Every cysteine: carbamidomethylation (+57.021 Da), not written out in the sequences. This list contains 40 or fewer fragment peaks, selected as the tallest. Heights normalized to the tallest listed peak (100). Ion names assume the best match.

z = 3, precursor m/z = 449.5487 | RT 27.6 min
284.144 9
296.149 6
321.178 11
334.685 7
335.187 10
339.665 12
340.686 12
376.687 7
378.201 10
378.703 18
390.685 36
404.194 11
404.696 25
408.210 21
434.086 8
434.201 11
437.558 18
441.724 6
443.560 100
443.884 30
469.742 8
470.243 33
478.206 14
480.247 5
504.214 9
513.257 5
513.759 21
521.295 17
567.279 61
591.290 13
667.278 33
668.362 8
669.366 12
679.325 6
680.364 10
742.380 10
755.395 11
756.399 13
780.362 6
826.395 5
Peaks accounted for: y4 at 480.247, y5 +S at 567.279, y5²⁺ at 284.144, y6 +L at 680.364, y6²⁺ at 340.686, b4 at 504.214, b5 +Y at 667.278, b6 +L at 780.362, b6²⁺ at 390.685, b7²⁺ +S at 434.201, y7-NH3 at 826.395
Likeliest peptide: KMDEYLSDFAK - 90%
Mods: none | Formula: C60H91N13O20S | Precursor error: +1.4 ppm | Precursor neutral mass: 1345.624 Da | Order taken from the database: K1-E4, D8-K11

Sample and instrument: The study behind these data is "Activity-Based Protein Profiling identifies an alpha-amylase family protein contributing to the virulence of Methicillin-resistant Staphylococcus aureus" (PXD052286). Sampled organism(s): Staphylococcus aureus. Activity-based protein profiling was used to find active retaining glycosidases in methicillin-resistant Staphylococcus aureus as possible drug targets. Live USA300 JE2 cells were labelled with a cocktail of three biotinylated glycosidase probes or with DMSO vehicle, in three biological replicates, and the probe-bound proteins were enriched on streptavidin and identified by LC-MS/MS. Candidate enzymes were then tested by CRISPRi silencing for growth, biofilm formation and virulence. The sample: strain: USA300 JE2; material: cells; medium: tryptic soy agar with 100 mM MgCl2; time: 24 h growth; extract: streptavidin enrichment of probe-labelled proteins. Proteolysis was carried out with trypsin. Setup: LTQ Orbitrap, CID.